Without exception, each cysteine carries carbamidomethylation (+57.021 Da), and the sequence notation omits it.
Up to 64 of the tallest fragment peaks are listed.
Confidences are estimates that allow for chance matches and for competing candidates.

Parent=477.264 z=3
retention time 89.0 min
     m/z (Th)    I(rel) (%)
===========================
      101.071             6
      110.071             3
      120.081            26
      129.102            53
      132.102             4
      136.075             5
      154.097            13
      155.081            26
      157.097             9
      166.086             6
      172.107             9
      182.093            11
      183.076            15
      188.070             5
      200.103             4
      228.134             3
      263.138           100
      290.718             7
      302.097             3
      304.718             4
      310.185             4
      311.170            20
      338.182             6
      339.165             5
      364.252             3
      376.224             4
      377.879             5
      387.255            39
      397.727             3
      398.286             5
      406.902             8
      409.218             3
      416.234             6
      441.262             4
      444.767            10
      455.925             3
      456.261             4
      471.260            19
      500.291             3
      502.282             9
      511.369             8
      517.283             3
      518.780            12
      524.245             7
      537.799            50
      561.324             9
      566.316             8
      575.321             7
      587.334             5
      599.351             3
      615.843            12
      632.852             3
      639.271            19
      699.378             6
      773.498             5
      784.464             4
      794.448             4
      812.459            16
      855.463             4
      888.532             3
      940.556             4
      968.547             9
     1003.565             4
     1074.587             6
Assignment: QAGVADDLRKLPF
Posterior probability: 0.99
Mods: none
Formula: C64H104N18O19
Share of listed intensity explained: 70%
Bond coverage: 9 of 12
Protein match: Aminomethyltransferase, mitochondrial (AMT, P48728)
Neutral mass: 1428.770 Da
Ions assigned: 166.086: y1, 263.138: y2, 376.224: y3, 773.498: y6, 387.255: y6++, 888.532: y7, 444.767: y7++, 502.282: y8++, 1074.587: y9, 537.799: y9++, 587.334: y10++, 615.843: y11++, 200.103: b2, 632.852: b12++, 182.093: b2-H2O, 183.076: b2-NH3, 338.182: b4-H2O, 339.165: b4-NH3, 409.218: b5-H2O, 524.245: b6-H2O, 639.271: b7-H2O, 518.780: b10-H2O++, 575.321: b11-H2O++, 101.071: a1, 172.107: a2, 471.260: parent-H2O+++, 129.102: int. GV-CO, 157.097: int. GV, 228.134: int. AGV, 302.097: int. ADD, 398.286: int. LRK, 511.369: int. LRKL, 120.081: immonium F

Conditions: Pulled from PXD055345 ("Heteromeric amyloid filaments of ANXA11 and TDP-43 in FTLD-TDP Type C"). Organism: Homo sapiens. Recorded for this sample: material: prefrontal cortex, sarkosyl-insoluble filament extract; clinical group: FTLD-TDP type C; extract: sarkosyl-insoluble, chymotrypsin digest; fraction: 4. The protein sample was treated with chymotrypsin for digestion. Fragmentation: HCD; instrument: Q Exactive Plus.